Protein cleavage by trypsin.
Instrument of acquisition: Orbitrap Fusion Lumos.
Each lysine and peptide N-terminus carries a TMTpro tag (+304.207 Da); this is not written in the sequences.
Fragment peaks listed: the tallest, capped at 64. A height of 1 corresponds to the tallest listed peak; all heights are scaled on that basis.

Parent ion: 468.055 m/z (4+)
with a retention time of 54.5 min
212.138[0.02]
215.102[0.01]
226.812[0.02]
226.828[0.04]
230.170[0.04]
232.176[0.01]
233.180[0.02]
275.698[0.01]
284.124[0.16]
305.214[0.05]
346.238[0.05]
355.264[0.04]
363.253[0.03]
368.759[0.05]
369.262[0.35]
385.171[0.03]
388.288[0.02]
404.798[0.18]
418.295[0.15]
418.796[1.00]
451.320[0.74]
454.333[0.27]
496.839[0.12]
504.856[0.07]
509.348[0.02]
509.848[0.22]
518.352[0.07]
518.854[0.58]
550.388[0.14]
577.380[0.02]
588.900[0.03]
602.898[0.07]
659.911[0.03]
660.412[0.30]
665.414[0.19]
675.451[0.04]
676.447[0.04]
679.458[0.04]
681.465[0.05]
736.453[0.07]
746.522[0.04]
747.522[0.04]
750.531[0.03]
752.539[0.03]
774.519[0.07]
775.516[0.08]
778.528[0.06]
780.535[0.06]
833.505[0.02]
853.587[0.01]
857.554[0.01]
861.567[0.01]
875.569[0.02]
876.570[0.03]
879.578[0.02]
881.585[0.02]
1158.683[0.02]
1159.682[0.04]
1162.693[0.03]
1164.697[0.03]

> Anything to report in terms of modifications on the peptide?
No, none.

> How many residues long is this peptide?
It has 9 residues.

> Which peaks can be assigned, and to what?
451.320: y1
550.388: y2
275.698: y2(2+)
665.414: y3
736.453: y4
833.505: y5
369.262: b1(2+)
418.796: b2(2+)
518.854: b4(2+)
602.898: b6(2+)
660.412: b7(2+)
509.848: b4-18(2+)
215.102: DV internal
284.124: PAD internal
385.171: TPAD internal
305.214: tag ion

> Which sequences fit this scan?
KVVTPADVK (99%)

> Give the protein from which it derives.
Copper-containing nitrite reductase (Bd2608, Q6MK08), residues 455 to 463.

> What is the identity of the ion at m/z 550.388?
m/z 550.388 corresponds to y2, i.e. the last 2 residues (VK), charge 1+.

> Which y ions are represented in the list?
y1, y2, y3, y4 and y5.

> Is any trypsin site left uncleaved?
1, namely after K1.